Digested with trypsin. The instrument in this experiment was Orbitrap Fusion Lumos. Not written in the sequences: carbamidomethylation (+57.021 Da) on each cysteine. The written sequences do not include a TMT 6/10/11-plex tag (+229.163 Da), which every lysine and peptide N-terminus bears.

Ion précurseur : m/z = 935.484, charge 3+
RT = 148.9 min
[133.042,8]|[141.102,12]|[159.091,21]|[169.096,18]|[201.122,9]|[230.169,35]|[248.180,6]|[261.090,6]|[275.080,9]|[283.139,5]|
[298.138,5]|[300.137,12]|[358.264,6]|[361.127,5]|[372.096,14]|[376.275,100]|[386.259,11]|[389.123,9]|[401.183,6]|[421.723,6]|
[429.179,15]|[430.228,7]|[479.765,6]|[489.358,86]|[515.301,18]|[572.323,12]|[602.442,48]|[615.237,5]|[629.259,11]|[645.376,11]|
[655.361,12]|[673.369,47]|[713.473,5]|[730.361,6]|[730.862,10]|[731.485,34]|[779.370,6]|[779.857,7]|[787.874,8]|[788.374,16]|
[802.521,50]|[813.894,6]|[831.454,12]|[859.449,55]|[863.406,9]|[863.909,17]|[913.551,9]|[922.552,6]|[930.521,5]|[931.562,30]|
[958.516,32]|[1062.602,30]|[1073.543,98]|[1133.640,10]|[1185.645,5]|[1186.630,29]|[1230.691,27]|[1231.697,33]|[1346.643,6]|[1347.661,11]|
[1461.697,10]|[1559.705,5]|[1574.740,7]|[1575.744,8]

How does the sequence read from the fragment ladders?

The precursor m/z of 935.484 at charge 3+ translates to a neutral mass of 2803.430 Da.

y series (read from the C-terminus; start 19.018, water plus a proton):
y1 376.275: +357.257 = K(+229.16)
y2 489.358: +113.083 = L/I
y3 602.442: +113.084 = L/I
y4 731.485: +129.043 = E
y5 802.521: +71.036 = A
y6 931.562: +129.041 = E
y7 1062.602: +131.040 = M
y8 1133.640: +71.038 = A
y9 1230.691: +97.051 = P
The last y ion falls 1573.75 short of MH+, which corresponds to an unresolved gap

The b-ion series, read from the N-terminus, with a start of 1.007 (one proton):
b? 386.259: +385.252 = perhaps R, or G + V, after taking off the terminal +229.16 (order unknown)
b? 515.301: +129.042 = E
b? 572.323: +57.022 = G
b? 673.369: +101.046 = T
b? 859.449: +186.080 = W
b? 958.516: +99.067 = V
b? 1073.543: +115.027 = D
b? 1186.630: +113.087 = L/I
b? 1574.740: +388.110 = an unresolved gap

Putting the steps together: (385.252 Da)EGTWVDL(388.110 Da)PAMEAELLK. This is not a full sequence. Mass does not tell L from I, so L stands for either.

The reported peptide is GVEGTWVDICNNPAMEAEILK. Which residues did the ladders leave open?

385.252 Da is [+229.1629]-GV, whose residues add up to 385.253.
388.110 Da is C[+57.0215]NN, whose residues add up to 388.117.
Its calculated mass is 2803.429 Da, and the precursor gives 2803.430.

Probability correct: 99%
Ions assigned: 376.275 (y(1)), 1073.543 (b(8)), 489.358 (y(2)), 859.449 (b(6)), 802.521 (y(5)), 602.442 (y(3)), 673.369 (b(5)), 230.169 (tag ion), 731.485 (y(4)), 1231.697 (y(9) isotope), 958.516 (b(7)), 1062.602 (y(7)), 931.562 (y(6)), 1186.630 (b(9)), 1230.691 (y(9)), 159.091 (imm(W)), 515.301 (b(3)), 169.096 (internal PA), 429.179 (internal PAME), 572.323 (b(4)), 300.137 (internal PAM), 831.454 (a(6)), 141.102 (internal PA-CO), 655.361 (b(5)-H2O), 645.376 (a(5)), 386.259 (b(2)), 629.259 (internal PAMEAE), 1133.640 (y(8)), 389.123 (internal CNN), 275.080 (internal CN), 913.551 (y(6)-H2O), 133.042 (imm(C(cam))), 1575.744 (b(12) isotope), 1574.740 (b(12)), 401.183 (internal WVD), 261.090 (internal ME), 358.264 (a(2)), 713.473 (y(4)-H2O), 283.139 (internal NPA), 930.521 (a(7))